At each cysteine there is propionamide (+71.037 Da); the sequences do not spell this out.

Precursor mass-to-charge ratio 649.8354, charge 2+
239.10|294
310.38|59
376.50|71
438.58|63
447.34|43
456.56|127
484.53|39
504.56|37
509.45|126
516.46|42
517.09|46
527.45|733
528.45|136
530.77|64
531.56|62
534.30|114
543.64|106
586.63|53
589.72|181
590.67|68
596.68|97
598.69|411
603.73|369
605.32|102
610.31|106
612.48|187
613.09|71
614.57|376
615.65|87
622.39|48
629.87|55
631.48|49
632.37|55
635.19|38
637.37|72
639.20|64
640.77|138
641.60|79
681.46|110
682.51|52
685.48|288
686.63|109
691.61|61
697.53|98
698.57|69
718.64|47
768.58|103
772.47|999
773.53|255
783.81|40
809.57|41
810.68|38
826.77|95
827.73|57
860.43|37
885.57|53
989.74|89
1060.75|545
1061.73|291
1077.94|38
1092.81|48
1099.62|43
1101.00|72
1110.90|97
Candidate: AKLTISPDYAYG (confidence 99%)
Modified residues: none | Elemental formula: C60H91N13O19 | Theoretical neutral mass: 1297.6554 Da | Precursor mass error: +0.6 ppm | Intensity explained: 55% | Backbone bonds with an ion: 7 of 11 | Measured neutral mass: 1297.656 Da | Peptide ends: one end was not made by the enzyme | Order not shown by the fragments: A1-K2, L3-T4, P7-Y9
Peak labels:
239.10  y2
310.38  y3
685.48  y6
772.47  y7
885.57  y8
1099.62  y10
527.45  b5
614.57  b6
989.74  b9
1060.75  b10
612.48  b11²⁺
509.45  b5-H2O
809.57  b8-NH3
586.63  a6
528.45  b5 13C
615.65  b6 13C
686.63  y6 13C
773.53  y7 13C
1061.73  b10 13C

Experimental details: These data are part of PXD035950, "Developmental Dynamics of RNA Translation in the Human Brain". Biological source: Homo sapiens. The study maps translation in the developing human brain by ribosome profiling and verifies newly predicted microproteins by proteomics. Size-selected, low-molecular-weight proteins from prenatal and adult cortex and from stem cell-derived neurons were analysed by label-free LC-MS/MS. The enzyme used for digestion was trypsin. Acquisition details: instrument LTQ Orbitrap Velos, fragmentation CID. Fragment masses are of low resolution, good to about 0.5 m/z.